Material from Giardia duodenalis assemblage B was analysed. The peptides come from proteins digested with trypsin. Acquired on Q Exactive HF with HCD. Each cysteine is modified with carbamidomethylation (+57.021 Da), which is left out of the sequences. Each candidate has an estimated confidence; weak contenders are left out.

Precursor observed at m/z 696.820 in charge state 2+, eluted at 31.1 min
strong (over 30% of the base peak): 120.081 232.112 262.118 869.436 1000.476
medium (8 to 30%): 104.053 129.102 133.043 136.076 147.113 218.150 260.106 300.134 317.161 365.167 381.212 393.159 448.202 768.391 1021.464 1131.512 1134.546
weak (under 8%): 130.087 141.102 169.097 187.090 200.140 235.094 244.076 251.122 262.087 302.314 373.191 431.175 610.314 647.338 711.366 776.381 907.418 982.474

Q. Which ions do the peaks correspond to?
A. 147.113 (y1 +K); 218.150 (y2 +A); 381.212 (y3 +Y); 610.314 (y5 +TQ); 711.366 (y6 +T); 768.391 (y7 +G); 869.436 (y8 +T); 1000.476 (y9 +M); 1131.512 (y10 +M); 262.118 (b3 +GGF); 393.159 (b4 +M); 129.102 (y1-H2O); 130.087 (y1-NH3); 200.140 (y2-H2O); 982.474 (y9-H2O); 104.053 (immonium M); 120.081 (immonium F); 136.076 (immonium Y)

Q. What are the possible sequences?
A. GGFMMTGTTQYAK (prob. 99%)

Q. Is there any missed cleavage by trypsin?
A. Count: 0.

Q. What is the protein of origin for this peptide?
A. Pyruvate dehydrogenase (Ferredoxin/flavodoxin-dependent) (QR46_1014, A0A132NY12), residues 679 to 691.

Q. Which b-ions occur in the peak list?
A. b3 and b4.